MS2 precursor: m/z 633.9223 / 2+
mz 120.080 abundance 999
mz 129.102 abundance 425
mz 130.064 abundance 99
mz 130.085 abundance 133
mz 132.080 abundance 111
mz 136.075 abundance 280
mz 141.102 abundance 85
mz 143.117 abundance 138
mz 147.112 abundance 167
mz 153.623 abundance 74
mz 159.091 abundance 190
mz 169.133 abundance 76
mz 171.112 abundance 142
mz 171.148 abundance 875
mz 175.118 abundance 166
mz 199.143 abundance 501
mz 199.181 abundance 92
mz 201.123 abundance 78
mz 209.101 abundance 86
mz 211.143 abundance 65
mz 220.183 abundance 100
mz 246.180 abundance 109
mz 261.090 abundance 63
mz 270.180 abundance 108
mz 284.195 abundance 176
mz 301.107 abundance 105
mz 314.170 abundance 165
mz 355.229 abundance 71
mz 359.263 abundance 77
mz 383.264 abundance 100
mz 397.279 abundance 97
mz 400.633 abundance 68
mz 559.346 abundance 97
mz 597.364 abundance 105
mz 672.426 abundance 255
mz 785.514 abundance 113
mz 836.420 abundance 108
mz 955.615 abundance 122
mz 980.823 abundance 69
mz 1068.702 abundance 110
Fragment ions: 129.102 -> y1-18, 130.085 -> y1-17, 147.112 -> y1, 171.148 -> a2, 199.143 -> b2, 246.180 -> y2, 270.180 -> internal-VLG, 284.195 -> internal-LGL, 314.170 -> internal-LAE, 359.263 -> y3, 383.264 -> internal-VLGL, 397.279 -> internal-LGLI, 559.346 -> y5, 672.426 -> y6, 785.514 -> y7, 955.615 -> y9, 1068.702 -> y10
Proposed sequence: VVLGLILAELVK [0.99]
PTMs: none | Chemical formula: C61H111N13O15 | Theoretical neutral mass: 1265.8323 Da | Matched intensity: 52% | Backbone bonds with an ion: 8 of 11 | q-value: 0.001 | Neutral mass: 1265.830 Da | Order not shown by the fragments: G4-L5, A8-E9

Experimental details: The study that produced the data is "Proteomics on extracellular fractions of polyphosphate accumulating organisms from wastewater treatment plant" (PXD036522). Sample conditions: organism: polyphosphate accumulating organism enrichment (Ca. Accumulibacter, Dechloromonas); material: extracellular polymeric substances of enrichment biomass; treatment: 13C-acetate labelling; medium: mineral medium with acetate and yeast extract; setting: anaerobic-aerobic sequencing batch reactor, end of aerobic phase; extract: alkaline EPS extraction (0.1 M NaOH, 80 °C). The digestion used trypsin. Fragmentation by HCD; spectra measured on Q Exactive.